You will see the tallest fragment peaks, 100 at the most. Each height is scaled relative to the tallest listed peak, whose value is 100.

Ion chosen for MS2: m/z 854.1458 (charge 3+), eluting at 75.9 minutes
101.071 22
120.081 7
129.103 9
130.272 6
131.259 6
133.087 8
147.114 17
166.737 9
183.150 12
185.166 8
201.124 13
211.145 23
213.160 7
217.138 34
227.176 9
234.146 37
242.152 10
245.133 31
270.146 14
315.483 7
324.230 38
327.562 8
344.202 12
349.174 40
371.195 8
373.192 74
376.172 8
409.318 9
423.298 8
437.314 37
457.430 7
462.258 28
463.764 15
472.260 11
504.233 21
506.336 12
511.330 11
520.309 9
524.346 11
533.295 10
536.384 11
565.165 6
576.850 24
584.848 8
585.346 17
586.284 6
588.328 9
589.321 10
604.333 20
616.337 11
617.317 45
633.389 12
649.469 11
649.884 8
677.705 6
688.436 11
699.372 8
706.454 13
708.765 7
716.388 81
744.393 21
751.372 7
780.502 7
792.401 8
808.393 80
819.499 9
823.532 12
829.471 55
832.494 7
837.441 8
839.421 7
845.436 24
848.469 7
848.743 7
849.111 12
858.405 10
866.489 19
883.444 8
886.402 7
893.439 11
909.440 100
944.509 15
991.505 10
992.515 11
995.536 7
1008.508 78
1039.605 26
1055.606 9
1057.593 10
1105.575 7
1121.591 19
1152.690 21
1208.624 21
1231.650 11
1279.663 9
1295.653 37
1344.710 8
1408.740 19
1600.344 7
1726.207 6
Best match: MLQMLVLPLIISSLVTGM[+15.9949]AALDSK - 0.99
Modified residues: oxidation on M18; Chemical formula: C114H202N26O33S3; Precursor error: +2.6 ppm; Explained intensity: 71%; Backbone bonds with an ion: 21 of 23; Protein: Excitatory amino acid transporter 1 (SLC1A3, P43003); Location: 91-114; Measured neutral mass: 2559.416 Da; Residues whose order the peaks leave open: M1-L2, P8-L9
Ion assignments:
101.071  imm Q
129.103  y1-H2O
147.114  y1
183.150  int(LP-CO)
185.166  int(LV-CO)
201.124  int(IS)
211.145  int(LP)
213.160  int(LV)
217.138  a2
227.176  int(LI)
234.146  y2
242.152  int(LQ)
245.133  b2
324.230  int(LPL)
344.202  int(MLV)
349.174  y3
371.195  int(AALD)
373.192  b3
423.298  int(LVLP)
437.314  int(LPLI)
462.258  y4
472.260  int(QMLV)
504.233  b4
524.346  int(PLIIS)
533.295  y5
589.321  a5
604.333  y6
617.317  b5
716.388  b6
744.393  y8-CH4SO
751.372  y7
808.393  y8
829.471  b7
845.436  y9-CH4SO
848.469  prec-NH3^3
866.489  y17^2
909.440  y9
944.509  y10-CH4SO
1008.508  y10
1039.605  b9
1057.593  y11-CH4SO
1121.591  y11
1152.690  b10
1208.624  y12
1295.653  y13
1408.740  y14

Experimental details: Source organism: Homo sapiens. The sample: clinical group: histologically normal; time: adult; material: retina; extract: SDS-PAGE gel protein fractionation; method: gel fractionation, LTQ Orbitrap Velos; fraction: 12. The sample was digested using trypsin. The peptide ions were fragmented by HCD.